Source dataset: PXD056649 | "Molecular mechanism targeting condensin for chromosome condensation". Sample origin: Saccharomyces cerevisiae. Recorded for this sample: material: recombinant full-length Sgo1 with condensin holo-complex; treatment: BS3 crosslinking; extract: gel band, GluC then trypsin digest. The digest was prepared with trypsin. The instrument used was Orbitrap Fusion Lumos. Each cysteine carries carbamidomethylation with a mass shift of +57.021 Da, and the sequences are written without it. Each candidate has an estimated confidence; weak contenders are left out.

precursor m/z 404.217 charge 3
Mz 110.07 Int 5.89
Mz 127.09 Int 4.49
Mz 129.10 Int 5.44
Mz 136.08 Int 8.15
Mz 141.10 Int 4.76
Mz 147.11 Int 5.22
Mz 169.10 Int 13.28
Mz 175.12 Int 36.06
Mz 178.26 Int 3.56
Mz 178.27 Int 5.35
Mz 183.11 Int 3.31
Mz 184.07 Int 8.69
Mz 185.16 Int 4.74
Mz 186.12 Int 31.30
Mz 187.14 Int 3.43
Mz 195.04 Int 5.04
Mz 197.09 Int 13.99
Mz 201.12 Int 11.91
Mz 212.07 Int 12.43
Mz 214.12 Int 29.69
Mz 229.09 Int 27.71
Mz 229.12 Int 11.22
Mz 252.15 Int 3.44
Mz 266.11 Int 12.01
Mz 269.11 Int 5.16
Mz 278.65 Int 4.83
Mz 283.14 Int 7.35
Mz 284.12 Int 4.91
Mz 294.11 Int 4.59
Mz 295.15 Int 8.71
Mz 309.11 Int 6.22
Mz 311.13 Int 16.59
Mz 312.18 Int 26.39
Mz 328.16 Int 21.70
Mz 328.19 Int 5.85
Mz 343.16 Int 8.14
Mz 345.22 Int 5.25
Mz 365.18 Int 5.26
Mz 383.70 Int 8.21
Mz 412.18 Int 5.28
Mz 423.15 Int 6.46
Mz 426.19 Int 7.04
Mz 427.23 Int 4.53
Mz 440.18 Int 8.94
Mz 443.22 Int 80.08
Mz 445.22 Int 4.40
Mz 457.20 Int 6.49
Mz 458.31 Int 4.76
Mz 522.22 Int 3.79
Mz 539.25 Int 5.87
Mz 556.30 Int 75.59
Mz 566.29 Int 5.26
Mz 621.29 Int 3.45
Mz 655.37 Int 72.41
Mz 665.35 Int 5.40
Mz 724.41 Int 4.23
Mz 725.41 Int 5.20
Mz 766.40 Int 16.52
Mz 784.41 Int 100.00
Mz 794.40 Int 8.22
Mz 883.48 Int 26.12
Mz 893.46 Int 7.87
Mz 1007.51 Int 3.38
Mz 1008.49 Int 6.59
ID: VNNVEVIMHR
Confidence: 99%
Monoisotopic mass: 1209.6288 Da
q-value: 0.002
From protein: Large ribosomal subunit protein uL3m (MRPL9, P31334)
Protein's organism: Saccharomyces cerevisiae
Termini: one end was not made by the enzyme
Marked peaks: 110.07 -> H immonium; 175.12 -> y1; 186.12 -> a2; 197.09 -> b2-17; 201.12 -> internal VE-28; 214.12 -> b2; 229.09 -> internal NN; 229.12 -> internal VE; 269.11 -> internal MH; 278.65 -> y4(2+); 295.15 -> y2-17; 311.13 -> b3-17; 312.18 -> y2; 328.16 -> b3; 328.19 -> y5(2+); 343.16 -> internal NVE; 383.70 -> y6-18(2+); 426.19 -> y3-17; 427.23 -> b4; 443.22 -> y3; 457.20 -> internal NNVE; 539.25 -> b5-17; 556.30 -> y4; 655.37 -> y5; 766.40 -> y6-18; 784.41 -> y6; 883.48 -> y7